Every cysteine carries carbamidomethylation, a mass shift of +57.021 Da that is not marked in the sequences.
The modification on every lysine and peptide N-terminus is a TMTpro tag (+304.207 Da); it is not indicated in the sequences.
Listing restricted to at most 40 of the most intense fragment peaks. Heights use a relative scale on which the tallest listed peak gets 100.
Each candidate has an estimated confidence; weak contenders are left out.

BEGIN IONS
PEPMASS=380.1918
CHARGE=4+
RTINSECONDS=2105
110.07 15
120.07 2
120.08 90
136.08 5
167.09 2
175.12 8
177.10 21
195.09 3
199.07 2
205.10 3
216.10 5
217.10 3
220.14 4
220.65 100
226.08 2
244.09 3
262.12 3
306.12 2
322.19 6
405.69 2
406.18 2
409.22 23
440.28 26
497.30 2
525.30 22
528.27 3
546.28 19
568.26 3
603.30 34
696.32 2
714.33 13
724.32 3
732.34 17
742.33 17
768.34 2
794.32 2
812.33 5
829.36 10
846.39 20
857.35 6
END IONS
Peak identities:
175.12: y1+ +R
322.19: y2+ +F
409.22: y3+ +S
546.28: y4+ +H
603.30: y5+ +G
732.34: y6+ +E
846.39: y7+ +N
525.30: b2+ +YG
528.27: y4-H2O+
714.33: y6-H2O+
829.36: y7-NH3+
440.28: a1+
497.30: a2+
167.09: int(GH-CO)
177.10: int(GF-CO)
195.09: int(GH)
205.10: int(GF)
216.10: int(NE-CO)
226.08: int(NE-H2O)
244.09: int(NE)
262.12: int(FN)
110.07: immonium H
120.08: immonium F
136.08: immonium Y
Proposed peptide: YGFNEGHSFR - 99%
Calculated mass: 1516.7384 Da | Precursor mass error: -0.2 ppm | Explained intensity: 69% | From protein: Large ribosomal subunit protein uL15m (Mrpl15, A6JFJ5) | Position in protein: 80-89 | Order taken from the database: Y1-G2

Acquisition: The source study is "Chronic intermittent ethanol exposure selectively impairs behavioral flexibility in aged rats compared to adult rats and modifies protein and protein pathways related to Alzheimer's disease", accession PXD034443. Organism of origin: Rattus norvegicus. Digestion protease: trypsin. The measurements were made on Q Exactive HF.